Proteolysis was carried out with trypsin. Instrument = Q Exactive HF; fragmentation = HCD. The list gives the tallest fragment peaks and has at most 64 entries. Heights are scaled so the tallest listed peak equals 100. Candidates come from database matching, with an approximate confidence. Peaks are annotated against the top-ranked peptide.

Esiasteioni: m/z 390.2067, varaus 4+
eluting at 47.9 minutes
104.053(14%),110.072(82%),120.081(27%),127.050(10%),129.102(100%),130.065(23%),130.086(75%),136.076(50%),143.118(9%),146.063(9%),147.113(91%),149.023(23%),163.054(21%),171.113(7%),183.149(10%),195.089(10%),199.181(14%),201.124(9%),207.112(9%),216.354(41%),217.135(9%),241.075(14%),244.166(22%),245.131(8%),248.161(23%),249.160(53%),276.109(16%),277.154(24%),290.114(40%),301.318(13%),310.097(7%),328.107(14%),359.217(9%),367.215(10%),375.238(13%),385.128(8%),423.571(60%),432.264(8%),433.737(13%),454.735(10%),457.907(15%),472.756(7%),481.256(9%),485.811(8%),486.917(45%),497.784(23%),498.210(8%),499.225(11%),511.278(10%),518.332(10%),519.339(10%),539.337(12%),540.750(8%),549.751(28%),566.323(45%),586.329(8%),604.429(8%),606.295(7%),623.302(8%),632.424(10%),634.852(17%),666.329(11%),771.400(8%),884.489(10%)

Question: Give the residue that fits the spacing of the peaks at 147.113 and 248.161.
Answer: The distance between the peaks is 101.048, which fits the residue mass of threonine (T), 101.048.

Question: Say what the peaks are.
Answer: 110.072: Imm-H, 129.102: y1-H2O, 130.086: y1-NH3, 147.113: y1, 248.161: y2, 290.114: b3, 310.097: int(SCH-H2O), 328.107: int(SCH), 367.215: y6 2+, 385.128: int(SCHG), 423.571: y11 3+, 457.907: y12 3+, 472.756: y8-NH3 2+, 486.917: y13 3+, 566.323: y10 2+, 634.852: y11 2+

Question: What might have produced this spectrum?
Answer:
#1 VSCHGLLDRDTLTK [confident]

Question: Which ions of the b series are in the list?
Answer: b3.

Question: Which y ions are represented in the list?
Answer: y1, y2, y6, y10, y11, y12 and y13.

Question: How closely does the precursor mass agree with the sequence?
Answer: -0.2 ppm, based on a calculated m/z of 390.2068.

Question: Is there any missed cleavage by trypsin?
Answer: Missed cleavage count: 1; located after R9.